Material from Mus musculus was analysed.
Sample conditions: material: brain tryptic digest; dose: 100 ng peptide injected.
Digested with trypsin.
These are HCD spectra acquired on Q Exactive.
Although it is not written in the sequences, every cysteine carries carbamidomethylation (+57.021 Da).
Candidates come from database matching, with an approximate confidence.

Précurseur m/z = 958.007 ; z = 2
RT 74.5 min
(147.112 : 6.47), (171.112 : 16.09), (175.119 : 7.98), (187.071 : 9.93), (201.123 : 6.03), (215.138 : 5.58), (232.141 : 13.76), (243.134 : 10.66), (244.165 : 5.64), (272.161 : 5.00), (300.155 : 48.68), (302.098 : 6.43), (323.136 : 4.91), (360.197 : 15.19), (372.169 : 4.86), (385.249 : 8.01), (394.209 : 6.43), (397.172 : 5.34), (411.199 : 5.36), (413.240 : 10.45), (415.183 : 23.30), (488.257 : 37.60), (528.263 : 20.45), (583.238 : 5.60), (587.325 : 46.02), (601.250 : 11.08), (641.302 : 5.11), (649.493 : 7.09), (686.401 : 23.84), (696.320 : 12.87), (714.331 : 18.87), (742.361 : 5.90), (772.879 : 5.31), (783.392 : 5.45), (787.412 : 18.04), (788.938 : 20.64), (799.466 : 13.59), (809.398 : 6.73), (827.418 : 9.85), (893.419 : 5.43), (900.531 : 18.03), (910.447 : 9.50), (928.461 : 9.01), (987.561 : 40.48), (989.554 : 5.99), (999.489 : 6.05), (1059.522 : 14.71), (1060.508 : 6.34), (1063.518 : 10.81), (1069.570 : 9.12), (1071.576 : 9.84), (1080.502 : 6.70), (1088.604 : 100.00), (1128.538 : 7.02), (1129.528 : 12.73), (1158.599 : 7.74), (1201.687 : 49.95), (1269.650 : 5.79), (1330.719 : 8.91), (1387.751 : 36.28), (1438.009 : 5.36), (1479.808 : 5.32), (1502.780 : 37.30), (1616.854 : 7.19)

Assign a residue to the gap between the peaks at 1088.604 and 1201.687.
The residue mass of leucine or isoleucine (L/I) is 113.084, which matches the gap of 113.083.

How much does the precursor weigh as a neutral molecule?
In daltons, 1913.999, from (m/z − 1.00728) × 2.

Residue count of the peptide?
It contains 18 residues.

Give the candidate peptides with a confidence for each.
LGELDGEITSTLVVQQGR (confidence 99%)

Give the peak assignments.
175.119 y1 | 232.141 y2 | 360.197 y3 | 488.257 y4 | 587.325 y5 | 686.401 y6 | 799.466 y7 | 900.531 y8 | 987.561 y9 | 1088.604 y10 | 1201.687 y11 | 1330.719 y12 | 1387.751 y13 | 1502.780 y14 | 171.112 b2 | 300.155 b3 | 413.240 b4 | 528.263 b5 | 714.331 b7 | 827.418 b8 | 928.461 b9 | 1071.576 y10-NH3 | 696.320 b7-H2O | 809.398 b8-H2O | 910.447 b9-H2O | 272.161 a3 | 187.071 GE internal | 215.138 IT internal | 243.134 EL internal | 302.098 DGE internal | 415.183 GELD internal

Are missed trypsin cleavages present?
No site was missed.

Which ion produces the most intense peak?
Ion: y10. m/z: 1088.604. Corresponds to the last 10 residues (TSTLVVQQGR), charge 1+.